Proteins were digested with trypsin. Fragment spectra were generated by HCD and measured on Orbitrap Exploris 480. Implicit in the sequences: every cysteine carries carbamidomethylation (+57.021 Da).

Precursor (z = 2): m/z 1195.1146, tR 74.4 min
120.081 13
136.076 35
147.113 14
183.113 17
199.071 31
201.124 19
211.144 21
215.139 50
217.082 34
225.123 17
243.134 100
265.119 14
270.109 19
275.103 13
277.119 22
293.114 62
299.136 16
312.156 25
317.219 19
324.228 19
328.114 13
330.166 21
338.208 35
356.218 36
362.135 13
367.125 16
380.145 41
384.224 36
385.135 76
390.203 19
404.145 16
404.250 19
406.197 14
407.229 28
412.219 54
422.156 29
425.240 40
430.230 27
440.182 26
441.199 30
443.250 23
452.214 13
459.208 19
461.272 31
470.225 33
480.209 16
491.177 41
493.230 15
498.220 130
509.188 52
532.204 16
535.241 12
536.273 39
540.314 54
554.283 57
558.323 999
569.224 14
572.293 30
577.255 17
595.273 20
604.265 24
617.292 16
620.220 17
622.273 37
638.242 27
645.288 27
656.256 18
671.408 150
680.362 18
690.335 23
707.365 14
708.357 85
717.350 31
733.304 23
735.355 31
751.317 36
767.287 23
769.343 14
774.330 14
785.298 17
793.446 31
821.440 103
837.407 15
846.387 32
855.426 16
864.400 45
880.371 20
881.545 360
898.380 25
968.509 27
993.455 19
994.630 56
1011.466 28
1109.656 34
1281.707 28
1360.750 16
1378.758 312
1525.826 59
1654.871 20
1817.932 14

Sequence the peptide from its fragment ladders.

A precursor at m/z 1195.1146 with charge 2+ means a neutral mass of 2388.215 Da.

In the y series, reading runs from the C-terminus and begins at water plus a proton (19.018):
y1 147.113: +128.095 = K
y3 317.219: +170.106 = a mass that would fit A + V, or G + L/I
y4 404.250: +87.031 = S
y5 461.272: +57.022 = G
y6 558.323: +97.051 = P
y7 671.408: +113.085 = L/I
y9 881.545: +210.137 = a mass that would fit L/I + P
y10 994.630: +113.085 = L/I
y11 1109.656: +115.026 = D
y13 1281.707: +172.051 = a mass that would fit D + G
y14 1378.758: +97.051 = P
y15 1525.826: +147.068 = F
y16 1654.871: +129.045 = E
y17 1817.932: +163.061 = Y
Difference between MH+ and the last y ion: 571.29 = an open gap

b series | from N-terminus | start H+ (1.007):
b2 243.134: +242.127 = a mass that would fit E + L/I, or K + N
b3 356.218: +113.084 = L/I
b4 443.250: +87.032 = S
b5 572.293: +129.043 = E
b6 735.355: +163.062 = Y
b7 864.400: +129.045 = E
b8 1011.466: +147.066 = F

From these steps alone: [gap 242.127]LSEYEFP[gap 172.051]DL[gap 210.137]LPGS[gap 170.106]K. L = Leu or Ile.

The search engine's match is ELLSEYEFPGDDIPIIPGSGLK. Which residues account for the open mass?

The gap of 242.127 is EL, calculated 242.127.
The gap of 172.051 is GD, calculated 172.048.
The gap of 210.137 is PI, calculated 210.137.
The gap of 170.106 is GL, calculated 170.106.
The whole peptide comes to 2388.210 Da, against 2388.215 measured.

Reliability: very strong, 99%
Labelled peaks:
- 558.323: y6
- 881.545: y9
- 1378.758: y14
- 671.408: y7
- 498.220: int PGDDI
- 243.134: b2
- 385.135: int PGDD
- 293.114: int EY
- 1525.826: y15
- 554.283: b5-18
- 994.630: y10
- 540.314: y6-18
- 412.219: int PGSGL
- 509.188: int SEYE
- 215.139: a2
- 864.400: b7
- 380.145: int SEY
- 425.240: b4-18
- 356.218: b3
- 136.076: Imm-Y
- 338.208: b3-18
- 217.082: int SE
- 1109.656: y11
- 846.387: b7-18
- 199.071: int SE-18
- 717.350: b6-18
- 735.355: b6
- 461.272: y5
- 572.293: b5
- 441.199: int DDIP
- 422.156: int EYE
- 1281.707: y13
- 1011.466: b8
- 440.182: int YEF
- 312.156: int LSE-18
- 443.250: b4
- 277.119: int EF
- 211.144: int IP
- 330.166: int LSE
- 1654.871: y16
- 595.273: int PGDDIP
- 201.124: int LS
- 317.219: y3
- 324.228: int IPI
- 404.250: y4
- 993.455: b8-18
- 270.109: int PGD
- 183.113: int LS-18
- 225.123: b2-18
- 404.145: int EYE-18
- 1360.750: y14-18
- 299.136: int PGSG
- 493.230: int LSEY
- 265.119: int EY-28
- 569.224: int EYEF
- 1817.932: y17
- 707.365: a6
- 147.113: y1
- 362.135: int SEY-18
- 120.081: Imm-F
- 275.103: int EY-18